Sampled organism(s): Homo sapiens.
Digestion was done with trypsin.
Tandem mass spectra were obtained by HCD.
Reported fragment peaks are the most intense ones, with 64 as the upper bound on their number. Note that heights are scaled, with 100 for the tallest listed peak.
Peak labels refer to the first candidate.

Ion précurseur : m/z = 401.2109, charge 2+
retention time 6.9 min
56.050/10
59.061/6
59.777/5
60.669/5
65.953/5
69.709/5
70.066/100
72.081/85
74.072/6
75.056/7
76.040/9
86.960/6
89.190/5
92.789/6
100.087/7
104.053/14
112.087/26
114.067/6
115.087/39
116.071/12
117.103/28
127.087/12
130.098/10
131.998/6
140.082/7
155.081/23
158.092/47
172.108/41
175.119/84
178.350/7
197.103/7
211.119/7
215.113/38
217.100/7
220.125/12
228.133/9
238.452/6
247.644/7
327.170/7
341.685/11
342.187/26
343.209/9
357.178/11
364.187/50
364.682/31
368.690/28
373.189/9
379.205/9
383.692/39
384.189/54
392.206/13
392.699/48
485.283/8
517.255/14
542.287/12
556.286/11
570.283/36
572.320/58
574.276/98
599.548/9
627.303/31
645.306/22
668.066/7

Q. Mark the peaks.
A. y1 (175.119); y5 (517.255); y6 (574.276); b4 (342.187); b5^2+ (220.125); b6 (570.283); b7 (627.303); y1-NH3 (158.092); y2-NH3 (215.113); y7-NH3^2+ (364.187); b2-NH3 (211.119); a6 (542.287); prec-H2O^2+ (392.206); prec-NH3^2+ (392.699); internal GP-CO (127.087); internal GP (155.081); imm. P (70.066); imm. M (104.053); imm. R-NH3 (112.087)

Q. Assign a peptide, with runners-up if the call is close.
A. GR[+14.0157]GGPMGR (firm, 99%)